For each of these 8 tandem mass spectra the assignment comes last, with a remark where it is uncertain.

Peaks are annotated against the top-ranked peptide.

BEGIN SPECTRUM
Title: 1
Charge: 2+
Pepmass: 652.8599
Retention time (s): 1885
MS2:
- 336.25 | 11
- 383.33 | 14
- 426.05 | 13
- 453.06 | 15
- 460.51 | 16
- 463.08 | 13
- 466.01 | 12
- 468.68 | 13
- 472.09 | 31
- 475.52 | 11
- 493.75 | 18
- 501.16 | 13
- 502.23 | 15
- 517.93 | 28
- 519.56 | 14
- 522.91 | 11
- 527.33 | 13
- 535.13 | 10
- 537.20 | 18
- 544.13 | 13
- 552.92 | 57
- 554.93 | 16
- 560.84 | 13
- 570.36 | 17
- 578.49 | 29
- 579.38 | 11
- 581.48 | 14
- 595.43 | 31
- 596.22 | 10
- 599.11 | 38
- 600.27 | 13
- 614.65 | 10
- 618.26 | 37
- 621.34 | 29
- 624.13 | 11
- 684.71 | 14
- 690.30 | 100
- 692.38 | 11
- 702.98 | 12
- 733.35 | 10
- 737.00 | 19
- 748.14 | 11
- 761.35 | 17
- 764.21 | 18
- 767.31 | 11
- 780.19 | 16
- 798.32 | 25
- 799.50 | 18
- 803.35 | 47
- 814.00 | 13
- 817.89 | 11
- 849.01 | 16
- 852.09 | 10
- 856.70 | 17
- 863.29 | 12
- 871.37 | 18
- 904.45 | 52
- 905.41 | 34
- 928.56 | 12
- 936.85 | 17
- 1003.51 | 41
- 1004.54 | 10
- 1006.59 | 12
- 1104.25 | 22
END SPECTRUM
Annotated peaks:
690.30,y(6)
803.35,y(7) +L
904.45,y(8) +T
1003.51,y(9) +V
552.92,y(10)++ +T
502.23,b(5)
905.41,y(8) isotope
1004.54,y(9) isotope
Call: TVTVTLGDE[+57.0215]KGK 0.40 / TVTVTLGDEK[+57.0215]GK 0.25 / TVTVTLGD[+57.0215]EKGK 0.05
Same sequence; the site is what is uncertain.
Measured neutral mass: 1303.705 Da

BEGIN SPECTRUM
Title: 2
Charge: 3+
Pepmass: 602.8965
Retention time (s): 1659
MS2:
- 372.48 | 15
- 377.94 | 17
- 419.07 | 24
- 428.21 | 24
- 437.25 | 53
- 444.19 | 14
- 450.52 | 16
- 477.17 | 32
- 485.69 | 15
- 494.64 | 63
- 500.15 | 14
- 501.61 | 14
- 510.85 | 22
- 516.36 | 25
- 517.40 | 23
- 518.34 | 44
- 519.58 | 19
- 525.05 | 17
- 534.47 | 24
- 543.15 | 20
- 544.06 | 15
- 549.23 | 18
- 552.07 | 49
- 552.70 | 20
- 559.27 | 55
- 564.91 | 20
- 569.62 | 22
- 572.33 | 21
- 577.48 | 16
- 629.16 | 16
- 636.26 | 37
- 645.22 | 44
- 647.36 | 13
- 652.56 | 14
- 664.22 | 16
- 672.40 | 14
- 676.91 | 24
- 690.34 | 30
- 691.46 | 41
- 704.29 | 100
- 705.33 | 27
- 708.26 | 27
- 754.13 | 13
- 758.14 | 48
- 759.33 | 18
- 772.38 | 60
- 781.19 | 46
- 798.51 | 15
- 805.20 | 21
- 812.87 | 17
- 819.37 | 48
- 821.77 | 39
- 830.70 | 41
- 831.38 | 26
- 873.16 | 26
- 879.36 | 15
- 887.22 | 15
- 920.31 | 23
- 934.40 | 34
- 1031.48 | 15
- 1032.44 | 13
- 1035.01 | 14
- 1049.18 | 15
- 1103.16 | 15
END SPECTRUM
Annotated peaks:
518.34,y(4)
647.36,y(5) +E
704.29,y(6) +G
819.37,y(7) +D
934.40,y(8) +D
525.05,y(9)++ +D
500.15,b(4)
629.16,b(5) +E
758.14,b(6) +E
873.16,b(7) +D
437.25,b(7)++
494.64,b(8)++ +D
1103.16,b(9) +D
552.07,b(9)++
645.22,b(11)++ +GE
781.19,b(13)++ +EE[+14.0157]
830.70,b(14)++ +V
636.26,b(11)-H2O++
772.38,b(13)-H2O++
705.33,y(6) isotope
759.33,b(6) isotope
Call: SC[+57.0215]HDEEDDDGEEE[+14.0157]VK 0.45 / SC[+57.0215]HDEEDDDGEE[+14.0157]EVK 0.40
Same sequence; the site is what is uncertain.
From protein: Ryanodine receptor 2 (Ryr2, E9Q401) | Position in protein: 3697-3711 | Measured neutral mass: 1805.668 Da

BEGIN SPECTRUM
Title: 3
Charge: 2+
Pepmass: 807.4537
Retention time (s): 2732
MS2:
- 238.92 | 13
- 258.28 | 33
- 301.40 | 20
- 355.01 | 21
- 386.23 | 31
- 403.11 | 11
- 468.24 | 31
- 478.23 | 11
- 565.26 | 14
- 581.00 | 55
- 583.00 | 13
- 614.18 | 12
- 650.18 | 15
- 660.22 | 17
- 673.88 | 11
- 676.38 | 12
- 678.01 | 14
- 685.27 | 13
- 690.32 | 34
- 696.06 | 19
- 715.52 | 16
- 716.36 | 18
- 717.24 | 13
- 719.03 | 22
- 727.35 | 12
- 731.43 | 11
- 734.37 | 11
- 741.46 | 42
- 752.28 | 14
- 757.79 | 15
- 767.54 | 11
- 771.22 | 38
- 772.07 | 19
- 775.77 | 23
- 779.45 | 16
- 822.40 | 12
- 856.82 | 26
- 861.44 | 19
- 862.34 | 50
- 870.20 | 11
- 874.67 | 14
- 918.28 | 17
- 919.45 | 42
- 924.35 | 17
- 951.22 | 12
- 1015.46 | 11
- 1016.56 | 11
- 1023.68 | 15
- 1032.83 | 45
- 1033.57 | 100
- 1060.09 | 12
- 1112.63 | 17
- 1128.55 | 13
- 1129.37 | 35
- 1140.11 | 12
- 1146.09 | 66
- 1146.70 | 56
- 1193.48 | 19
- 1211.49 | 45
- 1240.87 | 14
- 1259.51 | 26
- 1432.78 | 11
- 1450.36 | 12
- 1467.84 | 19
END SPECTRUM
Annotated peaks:
403.11,y(3) +QQK
690.32,y(6) +STV
862.34,y(8) +GN[+0.9840]
919.45,y(9) +G
1033.57,y(10) +N
1146.70,y(11) +L
1259.51,y(12) +I
355.01,b(4)
468.24,b(5) +I
752.28,b(8) +LNG
924.35,b(10) +GN[+0.9840]
1112.63,b(12) +ST
1211.49,b(13) +V
1467.84,b(15) +QQ
1015.46,y(10)-H2O
1128.55,y(11)-H2O
734.37,b(8)-H2O
1193.48,b(13)-H2O
Call: LGIAILNGGN[+0.9840]STVQQK 0.70 / LGIAILN[+0.9840]GGNSTVQQK 0.25
Same sequence; the site is what is uncertain.
From protein: Ryanodine receptor 2 (Ryr2, E9Q401) | Position in protein: 3760-3775 | Measured neutral mass: 1612.893 Da

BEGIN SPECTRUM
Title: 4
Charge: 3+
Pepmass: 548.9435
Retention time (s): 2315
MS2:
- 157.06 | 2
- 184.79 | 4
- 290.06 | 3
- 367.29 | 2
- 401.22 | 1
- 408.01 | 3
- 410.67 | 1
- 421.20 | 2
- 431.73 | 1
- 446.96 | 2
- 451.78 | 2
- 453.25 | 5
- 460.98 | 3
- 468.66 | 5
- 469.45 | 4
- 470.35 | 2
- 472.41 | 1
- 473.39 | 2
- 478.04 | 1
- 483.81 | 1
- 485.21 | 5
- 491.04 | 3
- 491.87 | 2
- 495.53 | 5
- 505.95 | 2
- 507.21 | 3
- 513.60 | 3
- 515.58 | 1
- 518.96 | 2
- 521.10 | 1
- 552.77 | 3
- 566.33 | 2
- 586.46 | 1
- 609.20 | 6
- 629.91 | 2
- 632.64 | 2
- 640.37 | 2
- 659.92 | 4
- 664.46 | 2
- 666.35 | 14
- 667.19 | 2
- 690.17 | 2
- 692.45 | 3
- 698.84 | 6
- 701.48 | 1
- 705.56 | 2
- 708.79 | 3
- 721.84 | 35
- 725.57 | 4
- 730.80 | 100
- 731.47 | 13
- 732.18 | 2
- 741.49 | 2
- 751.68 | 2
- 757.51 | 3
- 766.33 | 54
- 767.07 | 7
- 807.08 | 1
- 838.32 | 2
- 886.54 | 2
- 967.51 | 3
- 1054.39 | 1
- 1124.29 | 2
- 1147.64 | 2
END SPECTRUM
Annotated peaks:
408.01,y(3) +M[+15.9949]NK
507.21,y(4) +V
838.32,y(6) +LW[+31.9898]
967.51,y(7) +E
552.77,y(8)++ +H
609.20,y(9)++ +I
666.35,y(10)++ +N
730.80,y(11)++ +E
766.33,y(12)++ +A
460.98,b(8)++
721.84,y(11)-H2O++
Call: LAENIHELW[+31.9898]VM[+15.9949]NK 0.90
Chemical formula: C72H113N19O23S | Monoisotopic mass: 1643.7977 Da | Precursor mass error: +6.6 ppm | Share of listed intensity explained: 62% | Backbone bonds with an ion: 10 of 12 | From protein: Ryanodine receptor 2 (Ryr2, E9Q401) | Position in protein: 885-897 | Measured neutral mass: 1643.809 Da | Order not shown by the fragments: M11-K13

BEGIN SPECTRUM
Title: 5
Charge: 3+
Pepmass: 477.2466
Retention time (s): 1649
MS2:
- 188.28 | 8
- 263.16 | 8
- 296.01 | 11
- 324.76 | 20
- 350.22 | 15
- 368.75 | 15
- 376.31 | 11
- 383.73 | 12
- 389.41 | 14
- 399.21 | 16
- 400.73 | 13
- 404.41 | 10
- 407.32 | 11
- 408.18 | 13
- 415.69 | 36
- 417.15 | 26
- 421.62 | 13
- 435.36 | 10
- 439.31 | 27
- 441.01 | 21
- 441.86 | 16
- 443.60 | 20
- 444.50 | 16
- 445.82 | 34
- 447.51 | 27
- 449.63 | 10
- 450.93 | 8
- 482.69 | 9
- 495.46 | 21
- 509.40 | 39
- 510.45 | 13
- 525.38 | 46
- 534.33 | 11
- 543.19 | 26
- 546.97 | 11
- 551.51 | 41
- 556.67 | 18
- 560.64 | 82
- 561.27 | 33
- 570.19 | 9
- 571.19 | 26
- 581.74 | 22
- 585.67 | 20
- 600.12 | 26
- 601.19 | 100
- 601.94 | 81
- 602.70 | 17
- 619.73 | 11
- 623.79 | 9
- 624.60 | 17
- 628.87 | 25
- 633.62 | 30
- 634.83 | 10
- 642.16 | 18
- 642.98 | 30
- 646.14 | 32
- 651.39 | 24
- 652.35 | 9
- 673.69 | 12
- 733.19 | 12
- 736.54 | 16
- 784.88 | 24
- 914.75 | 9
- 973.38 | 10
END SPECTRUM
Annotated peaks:
509.40,y(5)
646.14,y(6) +H
733.19,y(7) +S
415.69,y(8)++ +P
551.51,y(11)++ +LTG
543.19,b(4)
525.38,b(10)++
560.64,b(11)++ +A
642.16,b(12)++ +Y
510.45,y(5) isotope
Call: [+57.0215]-RDLTGPSHAGAYK 0.60 / RD[+57.0215]LTGPSHAGAYK 0.15
Same sequence; the site is what is uncertain.
Measured neutral mass: 1428.718 Da

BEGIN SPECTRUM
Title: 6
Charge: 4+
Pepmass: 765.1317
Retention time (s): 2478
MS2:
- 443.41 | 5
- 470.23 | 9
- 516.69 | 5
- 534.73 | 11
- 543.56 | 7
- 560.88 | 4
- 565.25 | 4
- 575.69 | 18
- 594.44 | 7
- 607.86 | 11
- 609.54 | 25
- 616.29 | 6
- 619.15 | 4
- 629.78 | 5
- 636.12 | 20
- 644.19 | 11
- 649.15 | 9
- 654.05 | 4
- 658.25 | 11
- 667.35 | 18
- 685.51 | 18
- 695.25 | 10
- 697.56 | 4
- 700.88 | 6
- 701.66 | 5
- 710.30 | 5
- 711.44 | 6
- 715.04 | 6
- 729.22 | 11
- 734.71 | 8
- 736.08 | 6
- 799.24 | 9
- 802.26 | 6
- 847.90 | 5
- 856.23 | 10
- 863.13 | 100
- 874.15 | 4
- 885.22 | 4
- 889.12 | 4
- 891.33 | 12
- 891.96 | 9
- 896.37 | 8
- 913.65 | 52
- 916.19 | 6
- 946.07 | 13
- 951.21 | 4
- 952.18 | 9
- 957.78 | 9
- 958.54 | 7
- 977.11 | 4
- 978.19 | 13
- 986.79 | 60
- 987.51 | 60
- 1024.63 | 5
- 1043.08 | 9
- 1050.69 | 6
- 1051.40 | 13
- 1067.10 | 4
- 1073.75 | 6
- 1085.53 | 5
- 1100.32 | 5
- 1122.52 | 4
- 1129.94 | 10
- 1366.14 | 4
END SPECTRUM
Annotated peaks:
443.41,y(8)++
863.13,y(15)++
575.69,y(15)+++
913.65,y(16)++ +T
609.54,y(16)+++
986.79,y(17)++ +F
1051.40,y(18)++ +Q
1129.94,y(20)++ +GT
565.25,b(4)
636.12,b(5) +A
799.24,b(6) +Y
856.23,b(7) +G
1085.53,b(9) +TQ
667.35,b(11)++ +FT
978.19,y(17)-H2O++
734.71,y(13)++ or y(19)+++
Call: [+57.0215]-KYESAYGTQFTPC[+57.0215]QLLLDHANNSSKK 0.20 / KYE[+57.0215]SAYGTQFTPC[+57.0215]QLLLDHANNSSKK 0.10
Same sequence; the site is what is uncertain.
Measured neutral mass: 3056.498 Da

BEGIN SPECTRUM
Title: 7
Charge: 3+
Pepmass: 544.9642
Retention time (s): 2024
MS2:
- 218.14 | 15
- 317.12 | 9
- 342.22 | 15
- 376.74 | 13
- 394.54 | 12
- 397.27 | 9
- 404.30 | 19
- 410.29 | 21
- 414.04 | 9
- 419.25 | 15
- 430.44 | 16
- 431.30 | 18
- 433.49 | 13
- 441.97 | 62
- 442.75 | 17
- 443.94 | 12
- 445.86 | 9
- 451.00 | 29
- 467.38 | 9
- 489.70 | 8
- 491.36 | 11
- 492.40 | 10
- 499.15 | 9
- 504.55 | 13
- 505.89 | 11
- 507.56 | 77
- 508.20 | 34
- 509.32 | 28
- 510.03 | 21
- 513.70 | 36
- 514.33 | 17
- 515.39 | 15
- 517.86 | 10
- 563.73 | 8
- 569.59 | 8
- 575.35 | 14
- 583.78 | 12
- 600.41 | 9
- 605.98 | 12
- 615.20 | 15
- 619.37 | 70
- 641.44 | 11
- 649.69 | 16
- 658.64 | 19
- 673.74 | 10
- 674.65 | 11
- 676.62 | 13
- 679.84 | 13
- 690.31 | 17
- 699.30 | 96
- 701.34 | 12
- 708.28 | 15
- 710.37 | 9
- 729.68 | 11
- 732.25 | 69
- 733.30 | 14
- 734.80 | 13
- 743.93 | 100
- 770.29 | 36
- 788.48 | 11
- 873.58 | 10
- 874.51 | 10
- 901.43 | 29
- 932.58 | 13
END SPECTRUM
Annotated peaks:
218.14,y(2) +AK
317.12,y(3) +V
404.30,y(4) +S
619.37,y(6) +SQ
732.25,y(7) +L
932.58,y(9) +SL
710.37,y(14)++
499.15,b(4)
600.41,b(5) +T
701.34,b(6) +T
788.48,b(7) +S
901.43,b(8) +L
507.56,b(9)++ +L
708.28,b(13)++
743.93,b(14)++ +A
514.33,y(5)-H2O
699.30,b(13)-H2O++
733.30,y(7) isotope
Call: [+57.0215]-RGNNTTSLLSQSVAK 0.65
Measured neutral mass: 1631.871 Da

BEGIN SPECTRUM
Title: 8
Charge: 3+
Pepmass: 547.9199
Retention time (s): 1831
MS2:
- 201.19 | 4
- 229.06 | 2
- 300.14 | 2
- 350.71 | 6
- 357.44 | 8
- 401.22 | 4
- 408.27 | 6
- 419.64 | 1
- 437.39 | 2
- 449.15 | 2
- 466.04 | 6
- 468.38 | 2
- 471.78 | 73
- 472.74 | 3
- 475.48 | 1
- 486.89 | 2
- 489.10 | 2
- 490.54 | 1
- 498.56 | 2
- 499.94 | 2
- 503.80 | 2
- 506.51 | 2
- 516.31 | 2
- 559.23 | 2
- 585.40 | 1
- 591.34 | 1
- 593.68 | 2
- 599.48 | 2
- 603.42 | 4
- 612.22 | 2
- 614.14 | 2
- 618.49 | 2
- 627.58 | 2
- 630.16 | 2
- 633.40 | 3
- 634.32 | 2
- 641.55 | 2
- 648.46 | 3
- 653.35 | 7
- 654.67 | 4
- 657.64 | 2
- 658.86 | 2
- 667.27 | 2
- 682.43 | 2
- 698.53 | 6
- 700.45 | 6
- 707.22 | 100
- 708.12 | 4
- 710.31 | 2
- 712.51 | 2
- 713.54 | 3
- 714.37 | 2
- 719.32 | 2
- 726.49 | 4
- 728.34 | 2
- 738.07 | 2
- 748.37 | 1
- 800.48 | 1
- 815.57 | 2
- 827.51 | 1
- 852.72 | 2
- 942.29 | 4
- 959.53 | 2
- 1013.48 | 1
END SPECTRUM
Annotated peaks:
401.22,y(3) +PER
603.42,y(5) +SD
700.45,y(6) +P
408.27,y(7)++ +D
658.86,y(11)++
707.22,y(12)++ +P
471.78,b(8)++
682.43,y(6)-H2O
Call: DLPN[+0.9840]RTEDPSDPER 0.95
Chemical formula: C66H104N20O29 | Monoisotopic mass: 1640.7278 Da | Precursor mass error: +6.1 ppm | Share of listed intensity explained: 59% | Backbone bonds with an ion: 6 of 13 | From protein: Ryanodine receptor 2 (Ryr2, E9Q401) | Position in protein: 3532-3545 | Measured neutral mass: 1640.738 Da | Order not shown by the fragments: D1-L2, N4-E7, S10-D11, P12-R14

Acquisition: Sample source (organism): Mus musculus. The study maps proteins that bind the cardiac ryanodine receptor RyR2 in mouse ventricles and asks how phosphorylation at serine 2814 changes these interactions. Wild-type ventricular lysates were pulled down with anti-RyR2 antibody, IgG isotype control or beads only. Parallel anti-RyR2 pull-downs were done from wild-type, S2814A (non-phosphorylatable) and S2814D (phosphomimetic) knock-in mice. Conditions of this sample: material: heart ventricle lysate. The digestion used trypsin. MS2 spectra: CID, acquired on LTQ Orbitrap Discovery. Fragment tolerance: 0.5 m/z.